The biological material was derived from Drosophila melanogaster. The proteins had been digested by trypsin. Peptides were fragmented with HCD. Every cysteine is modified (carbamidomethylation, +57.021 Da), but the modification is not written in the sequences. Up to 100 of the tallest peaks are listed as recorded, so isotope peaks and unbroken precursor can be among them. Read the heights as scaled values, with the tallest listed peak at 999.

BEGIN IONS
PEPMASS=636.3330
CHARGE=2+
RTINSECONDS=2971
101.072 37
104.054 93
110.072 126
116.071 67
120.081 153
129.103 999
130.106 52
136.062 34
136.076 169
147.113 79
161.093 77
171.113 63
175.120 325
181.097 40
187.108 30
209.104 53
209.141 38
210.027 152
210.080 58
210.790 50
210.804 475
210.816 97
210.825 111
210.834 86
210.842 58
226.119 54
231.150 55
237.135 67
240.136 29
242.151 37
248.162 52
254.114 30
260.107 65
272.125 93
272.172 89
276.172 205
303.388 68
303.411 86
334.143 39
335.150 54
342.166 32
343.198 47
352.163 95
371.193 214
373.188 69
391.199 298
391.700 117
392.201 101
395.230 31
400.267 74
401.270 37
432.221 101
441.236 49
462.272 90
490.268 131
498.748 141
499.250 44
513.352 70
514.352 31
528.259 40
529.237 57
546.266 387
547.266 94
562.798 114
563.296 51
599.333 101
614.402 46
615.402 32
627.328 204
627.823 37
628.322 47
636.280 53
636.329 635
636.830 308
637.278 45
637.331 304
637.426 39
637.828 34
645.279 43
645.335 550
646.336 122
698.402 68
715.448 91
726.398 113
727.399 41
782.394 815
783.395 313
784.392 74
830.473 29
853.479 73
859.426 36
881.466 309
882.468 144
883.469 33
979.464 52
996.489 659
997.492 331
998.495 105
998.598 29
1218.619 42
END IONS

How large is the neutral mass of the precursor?
From (m/z − 1.00728) × 2 we get 1270.651 Da.

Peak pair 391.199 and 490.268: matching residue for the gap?
The match is valine (V): gap 99.069, residue mass 99.068.

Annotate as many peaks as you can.
175.120 y1 | 432.221 y4 | 546.266 y5 | 645.335 y6 | 782.394 y7 | 881.466 y8 | 441.236 y8^2+ | 996.489 y9 | 498.748 y9^2+ | 562.798 y10^2+ | 276.172 b2 | 391.199 b3 | 490.268 b4 | 627.328 b5 | 726.398 b6 | 528.259 y5-H2O | 529.237 y5-NH3 | 979.464 y9-NH3 | 373.188 b3-H2O | 462.272 a4 | 599.333 a5 | 698.402 a6 | 636.329 precursor^2+ | 209.141 internal-VH-CO | 237.135 internal-VH | 343.198 internal-KDV | 352.163 internal-DVH | 110.072 imm(H) | 120.081 imm(F) | 392.201 b3 13C | 499.250 y9^2+ 13C | 547.266 y5 13C | 563.296 y10^2+ 13C | 636.830 precursor^2+ 13C | 637.331 precursor^2+ 13C2 | 637.828 precursor^2+ 13C3 | 646.336 y6 13C | 727.399 b6 13C | 783.395 y7 13C | 784.392 y7 13C2 | 882.468 y8 13C | 883.469 y8 13C2 | 997.492 y9 13C | 998.495 y9 13C2

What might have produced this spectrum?
FKDVHVNGAER
Confidence: 0.99

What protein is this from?
NADH dehydrogenase [ubiquinone] 1 alpha subcomplex subunit 9, mitochondrial (CG6020-RA, A0A024E3A5), residues 151 to 161 (not unique: other genes encoding it, 2).

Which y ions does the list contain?
y1, y4, y5, y6, y7, y8, y9 and y10.